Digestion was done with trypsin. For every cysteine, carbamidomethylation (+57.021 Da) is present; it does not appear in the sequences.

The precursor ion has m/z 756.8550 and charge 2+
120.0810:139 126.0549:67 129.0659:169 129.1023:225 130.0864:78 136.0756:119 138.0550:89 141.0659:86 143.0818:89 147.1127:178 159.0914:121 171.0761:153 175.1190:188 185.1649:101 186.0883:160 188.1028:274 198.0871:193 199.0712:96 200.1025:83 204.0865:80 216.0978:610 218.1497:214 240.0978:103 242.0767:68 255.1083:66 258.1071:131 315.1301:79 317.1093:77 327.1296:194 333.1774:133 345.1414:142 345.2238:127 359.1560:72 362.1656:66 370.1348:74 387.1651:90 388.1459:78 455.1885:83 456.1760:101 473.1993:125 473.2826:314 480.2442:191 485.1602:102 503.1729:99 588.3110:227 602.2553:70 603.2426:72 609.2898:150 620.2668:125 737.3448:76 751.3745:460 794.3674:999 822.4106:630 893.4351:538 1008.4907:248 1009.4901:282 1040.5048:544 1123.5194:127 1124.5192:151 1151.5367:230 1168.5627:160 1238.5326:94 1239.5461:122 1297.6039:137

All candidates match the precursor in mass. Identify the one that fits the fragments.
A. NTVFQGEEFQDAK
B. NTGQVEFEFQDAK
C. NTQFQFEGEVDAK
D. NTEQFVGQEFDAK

Result: D, NTEQFVGQEFDAK. b and y ion matches: 6 for A, 6 for B, 5 for C and 15 for D.

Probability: 99%
Assignments: 794.3674 y7, 216.0978 b2, 1040.5048 y9, 893.4351 y8, 188.1028 a2, 1151.5367 y10-NH3, 129.1023 y1-H2O, 218.1497 y2, 327.1296 b3-H2O, 198.0871 b2-H2O, 480.2442 y4, 147.1127 y1, 186.0883 GQ internal, 1168.5627 y10, 609.2898 y5, 345.1414 b3, 120.0810 imm F, 1297.6039 y11, 333.1774 y3, 258.1071 EQ internal, 620.2668 b5, 473.1993 b4, 240.0978 EQ-H2O internal, 456.1760 b4-NH3, 199.0712 b2-NH3, 455.1885 b4-H2O, 315.1301 GQE internal, 130.0864 y1-NH3, 737.3448 y6, 603.2426 b5-NH3, 359.1560 TEQ internal, 602.2553 b5-H2O